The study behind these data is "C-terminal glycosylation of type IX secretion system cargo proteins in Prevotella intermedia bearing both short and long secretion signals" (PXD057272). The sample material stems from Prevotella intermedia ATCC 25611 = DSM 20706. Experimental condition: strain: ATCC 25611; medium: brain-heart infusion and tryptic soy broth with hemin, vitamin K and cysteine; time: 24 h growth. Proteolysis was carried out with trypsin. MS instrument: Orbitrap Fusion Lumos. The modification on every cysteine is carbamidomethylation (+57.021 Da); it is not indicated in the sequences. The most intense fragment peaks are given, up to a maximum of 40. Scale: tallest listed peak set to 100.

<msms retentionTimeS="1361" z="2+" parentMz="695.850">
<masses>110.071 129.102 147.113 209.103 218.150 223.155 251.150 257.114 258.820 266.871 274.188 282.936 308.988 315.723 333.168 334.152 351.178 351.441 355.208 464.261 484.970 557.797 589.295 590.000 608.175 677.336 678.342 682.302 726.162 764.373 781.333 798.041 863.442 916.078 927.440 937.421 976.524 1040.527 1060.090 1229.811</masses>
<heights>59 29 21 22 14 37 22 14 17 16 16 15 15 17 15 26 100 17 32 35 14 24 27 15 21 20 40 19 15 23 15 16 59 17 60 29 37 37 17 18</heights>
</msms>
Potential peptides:
1. VNHIYYM[+15.9949]VHAK - very strong, 99%
Elemental formula: C64H95N17O16S | Bond coverage: 8 of 10 | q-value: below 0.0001
Marked peaks: [(351.178, "b3+"), (927.440, "y7+"), (110.071, "imm(H)"), (863.442, "y7-CH4SO+"), (976.524, "y8-CH4SO+"), (223.155, "internal-HI-CO"), (1040.527, "y8+"), (464.261, "b4+"), (355.208, "y3+"), (129.102, "y1-H2O+"), (937.421, "b7+"), (589.295, "y9++"), (334.152, "b3-NH3+"), (764.373, "y6+"), (251.150, "internal-HI"), (209.103, "internal-HA"), (147.113, "y1+"), (333.168, "b3-H2O+"), (218.150, "y2+")]